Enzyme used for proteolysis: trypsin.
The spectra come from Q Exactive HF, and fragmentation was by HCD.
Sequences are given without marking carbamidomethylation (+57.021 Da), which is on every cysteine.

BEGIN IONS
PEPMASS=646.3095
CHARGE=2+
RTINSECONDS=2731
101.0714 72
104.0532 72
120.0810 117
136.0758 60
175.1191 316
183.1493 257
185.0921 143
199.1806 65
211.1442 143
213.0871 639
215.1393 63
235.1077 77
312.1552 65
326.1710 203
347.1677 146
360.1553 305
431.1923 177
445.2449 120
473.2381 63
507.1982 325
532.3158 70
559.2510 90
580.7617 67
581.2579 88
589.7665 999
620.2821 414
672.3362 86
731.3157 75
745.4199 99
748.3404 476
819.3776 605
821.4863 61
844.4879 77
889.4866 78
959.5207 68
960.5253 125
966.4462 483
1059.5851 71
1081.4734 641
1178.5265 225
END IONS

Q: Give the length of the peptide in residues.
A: The peptide is 11 residues long.

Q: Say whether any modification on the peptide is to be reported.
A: Modifications to report: none.

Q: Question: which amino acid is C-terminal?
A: Arginine, symbol R.

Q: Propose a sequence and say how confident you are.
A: LPDFAQLCGDR
Reliability: 99%

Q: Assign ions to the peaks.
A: [(101.0714, "Q immonium"), (120.0810, "F immonium"), (175.1191, "y1"), (183.1493, "a2"), (185.0921, "internal-PD-CO"), (211.1442, "b2"), (213.0871, "internal-PD"), (326.1710, "b3"), (347.1677, "y3"), (360.1553, "internal-PDF"), (431.1923, "internal-PDFA"), (445.2449, "a4"), (473.2381, "b4"), (507.1982, "y4"), (559.2510, "internal-PDFAQ"), (580.7617, "y10-H2O++"), (581.2579, "y10-NH3++"), (589.7665, "y10++"), (620.2821, "y5"), (672.3362, "b6"), (731.3157, "y6-NH3"), (748.3404, "y6"), (819.3776, "y7"), (966.4462, "y8"), (1081.4734, "y9"), (1178.5265, "y10")]

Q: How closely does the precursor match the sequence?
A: The m/z calculates to 646.3086, so the error is +1.4 ppm.

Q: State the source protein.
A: General secretion pathway protein E (gspE, Q55799), residues 357 to 367.